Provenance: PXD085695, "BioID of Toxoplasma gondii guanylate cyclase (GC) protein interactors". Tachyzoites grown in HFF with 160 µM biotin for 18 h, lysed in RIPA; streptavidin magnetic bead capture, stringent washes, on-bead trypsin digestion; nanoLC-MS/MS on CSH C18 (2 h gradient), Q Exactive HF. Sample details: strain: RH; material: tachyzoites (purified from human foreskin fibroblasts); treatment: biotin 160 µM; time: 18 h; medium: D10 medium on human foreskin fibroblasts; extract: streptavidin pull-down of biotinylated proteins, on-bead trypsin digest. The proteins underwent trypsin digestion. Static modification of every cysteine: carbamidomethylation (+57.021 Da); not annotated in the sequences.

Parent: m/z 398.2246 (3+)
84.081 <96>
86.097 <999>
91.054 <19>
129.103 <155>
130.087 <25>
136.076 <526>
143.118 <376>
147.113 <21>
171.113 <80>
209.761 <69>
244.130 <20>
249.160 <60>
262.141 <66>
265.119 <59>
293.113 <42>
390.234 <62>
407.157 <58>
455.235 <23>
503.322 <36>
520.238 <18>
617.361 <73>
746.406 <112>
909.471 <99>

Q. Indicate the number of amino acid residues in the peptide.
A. Its length is 10 residues.

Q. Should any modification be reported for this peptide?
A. Negative.

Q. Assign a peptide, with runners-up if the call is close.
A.
- IGLYENLKDK | 0.99

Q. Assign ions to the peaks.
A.
ion	m/z
y1	147.113
y2	262.141
y3	390.234
y4	503.322
y5	617.361
y6	746.406
y7	909.471
y7(2+)	455.235
b2	171.113
y1-H2O	129.103
y1-NH3	130.087
y2-H2O	244.130
a2	143.118
internal YE-CO	265.119
internal YE	293.113
internal YEN	407.157
internal LYEN	520.238
imm K-NH3	84.081
imm L/I	86.097
imm Y	136.076

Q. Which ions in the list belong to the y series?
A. y1, y2, y3, y4, y5, y6 and y7.

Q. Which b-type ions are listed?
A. b2.